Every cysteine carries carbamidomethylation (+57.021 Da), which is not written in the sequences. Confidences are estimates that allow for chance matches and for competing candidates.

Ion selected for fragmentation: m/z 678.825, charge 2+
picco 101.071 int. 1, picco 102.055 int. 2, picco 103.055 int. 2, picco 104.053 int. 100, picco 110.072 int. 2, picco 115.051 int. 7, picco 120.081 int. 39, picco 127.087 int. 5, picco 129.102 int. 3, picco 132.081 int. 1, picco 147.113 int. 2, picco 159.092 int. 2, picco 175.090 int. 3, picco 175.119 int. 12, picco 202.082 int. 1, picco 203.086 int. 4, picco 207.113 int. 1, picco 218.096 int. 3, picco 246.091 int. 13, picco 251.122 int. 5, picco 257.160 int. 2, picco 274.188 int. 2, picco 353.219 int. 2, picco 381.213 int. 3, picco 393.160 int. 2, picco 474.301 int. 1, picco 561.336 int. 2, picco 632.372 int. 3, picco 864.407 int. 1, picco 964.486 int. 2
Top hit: [+43.0058]-AMFSNMASSLVR [strong, 85%]
Bonds covered: 8 of 11
Residues whose order the peaks leave open: S4-M6, S9-L10
Marked peaks:
- Imm-M, 104.053
- b1, 115.051
- Imm-F, 120.081
- internal-MA-CO, 175.090
- y1, 175.119
- internal-SN, 202.082
- internal-MA, 203.086
- a2, 218.096
- b2, 246.091
- y2-NH3, 257.160
- y2, 274.188
- b3, 393.160
- y4, 474.301
- y5, 561.336
- y6, 632.372
- y9, 964.486

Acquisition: The sample originates from Vibrio anguillarum. Digestion enzyme: trypsin. Precursors were fragmented using HCD; instrument: Q Exactive.